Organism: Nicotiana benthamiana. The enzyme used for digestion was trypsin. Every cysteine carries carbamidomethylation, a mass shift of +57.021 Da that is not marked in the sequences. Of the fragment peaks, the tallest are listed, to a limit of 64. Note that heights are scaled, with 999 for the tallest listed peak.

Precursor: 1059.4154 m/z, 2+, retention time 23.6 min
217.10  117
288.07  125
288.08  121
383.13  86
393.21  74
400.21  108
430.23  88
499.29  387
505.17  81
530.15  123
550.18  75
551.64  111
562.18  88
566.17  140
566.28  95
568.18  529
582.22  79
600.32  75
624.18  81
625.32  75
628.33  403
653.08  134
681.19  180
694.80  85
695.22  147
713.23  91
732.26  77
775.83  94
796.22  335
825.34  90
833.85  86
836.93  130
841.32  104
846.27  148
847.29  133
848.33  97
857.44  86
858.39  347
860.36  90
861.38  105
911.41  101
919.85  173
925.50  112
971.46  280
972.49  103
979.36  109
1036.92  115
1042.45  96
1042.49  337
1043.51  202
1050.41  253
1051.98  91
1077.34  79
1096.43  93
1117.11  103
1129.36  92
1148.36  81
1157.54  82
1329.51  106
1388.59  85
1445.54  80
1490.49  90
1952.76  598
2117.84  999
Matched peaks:
mz,ion
568.18,y5
846.27,y7 +DY
1490.49,y13
400.21,b4
499.29,b5 +V
628.33,b6 +E
858.39,b8 +DD
971.46,b9 +L
1042.49,b10 +A
1157.54,b11 +D
775.83,b14²⁺ +DDY
1952.76,b18
550.18,y5-H2O
713.23,y6-H2O
1129.36,y10-H2O
979.36,y17-H2O²⁺
1050.41,p-H2O²⁺
Proposed peptide: AAEKVEDDLADDDYDGDDF (confident, 99%)
Modified residues: none
Elemental formula: C88H124N20O41
Calculated monoisotopic mass: 2116.8233 Da
Precursor error: -3.3 ppm
Intensity explained: 40%
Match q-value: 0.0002
Measured neutral mass: 2116.816 Da